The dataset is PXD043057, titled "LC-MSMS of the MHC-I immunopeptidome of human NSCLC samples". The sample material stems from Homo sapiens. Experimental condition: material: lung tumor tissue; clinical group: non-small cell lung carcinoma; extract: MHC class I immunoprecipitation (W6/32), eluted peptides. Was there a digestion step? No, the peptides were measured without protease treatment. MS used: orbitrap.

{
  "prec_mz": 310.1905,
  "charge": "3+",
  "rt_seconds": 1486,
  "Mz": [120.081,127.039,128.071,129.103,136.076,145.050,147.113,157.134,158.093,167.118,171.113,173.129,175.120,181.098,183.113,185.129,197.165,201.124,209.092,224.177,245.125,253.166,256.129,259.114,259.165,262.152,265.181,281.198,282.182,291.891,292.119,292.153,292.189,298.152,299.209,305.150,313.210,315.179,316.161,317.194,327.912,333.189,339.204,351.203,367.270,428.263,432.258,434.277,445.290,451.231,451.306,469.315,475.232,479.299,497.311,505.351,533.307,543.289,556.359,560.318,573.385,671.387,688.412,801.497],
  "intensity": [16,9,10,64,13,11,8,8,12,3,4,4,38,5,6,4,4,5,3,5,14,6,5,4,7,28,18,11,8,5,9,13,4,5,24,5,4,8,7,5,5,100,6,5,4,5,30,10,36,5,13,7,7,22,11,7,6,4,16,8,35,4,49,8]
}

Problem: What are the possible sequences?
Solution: KLGPTVASR, almost certain

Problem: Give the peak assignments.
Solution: 175.120 -> y1; 262.152 -> y2; 333.189 -> y3; 432.258 -> y4; 533.307 -> y5; 299.209 -> b3; 497.311 -> b5; 158.093 -> y1-NH3; 245.125 -> y2-NH3; 315.179 -> y3-H2O; 316.161 -> y3-NH3; 224.177 -> b2-H2O; 281.198 -> b3-H2O; 282.182 -> b3-NH3; 479.299 -> b5-H2O; 469.315 -> a5; 256.129 -> GPT internal

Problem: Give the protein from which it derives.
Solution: WD repeat-containing protein 81 (WDR81, Q562E7), residues 1235 to 1243.

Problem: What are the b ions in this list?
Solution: b3 and b5.

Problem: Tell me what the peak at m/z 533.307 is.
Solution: The ion observed at m/z 533.307 is y5. It represents the last 5 residues (TVASR), charge 1+.